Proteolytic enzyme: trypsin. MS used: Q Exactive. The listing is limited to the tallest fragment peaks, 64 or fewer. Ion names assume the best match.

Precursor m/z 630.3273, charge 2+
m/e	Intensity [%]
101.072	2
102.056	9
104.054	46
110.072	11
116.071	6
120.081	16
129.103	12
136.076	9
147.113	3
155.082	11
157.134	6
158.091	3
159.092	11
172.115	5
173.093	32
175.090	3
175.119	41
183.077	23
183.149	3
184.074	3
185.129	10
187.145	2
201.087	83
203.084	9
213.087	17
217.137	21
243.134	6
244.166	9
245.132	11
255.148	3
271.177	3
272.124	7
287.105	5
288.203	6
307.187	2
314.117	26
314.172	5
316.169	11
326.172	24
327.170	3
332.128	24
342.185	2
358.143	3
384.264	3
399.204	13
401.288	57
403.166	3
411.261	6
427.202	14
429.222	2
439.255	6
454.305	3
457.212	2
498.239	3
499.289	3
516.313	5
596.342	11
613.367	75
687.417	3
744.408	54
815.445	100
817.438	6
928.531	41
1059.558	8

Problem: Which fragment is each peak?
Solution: 102.056 (a1) | 104.054 (M immonium) | 157.134 (LA-CO internal) | 158.091 (y1-NH3) | 173.093 (a2) | 175.090 (AM-CO internal) | 175.119 (y1) | 183.077 (b2-H2O) | 185.129 (LA internal) | 201.087 (b2) | 203.084 (AM internal) | 213.087 (PD internal) | 217.137 (ML-CO internal) | 245.132 (ML internal) | 271.177 (y2-NH3) | 288.203 (y2) | 307.187 (y5 2+) | 314.117 (b3-H2O) | 316.169 (AML internal) | 326.172 (PDL internal) | 332.128 (b3) | 384.264 (y3-NH3) | 401.288 (y3) | 427.202 (b4-H2O) | 439.255 (PDLI internal) | 457.212 (MPDL internal) | 498.239 (b5-H2O) | 499.289 (y4-NH3) | 516.313 (y4) | 596.342 (y5-NH3) | 613.367 (y5) | 744.408 (y6) | 815.445 (y7) | 928.531 (y8)

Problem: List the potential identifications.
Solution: EAMLAMPDLIR (prob. 99%)

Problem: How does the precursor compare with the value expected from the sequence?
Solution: The deviation from the calculated m/z of 630.3280 is -1.0 ppm.

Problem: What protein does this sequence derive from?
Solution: Large ribosomal subunit protein mL59 (mrpl25, Q7SEK9), residues 138 to 148.

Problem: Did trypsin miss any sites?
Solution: It has none.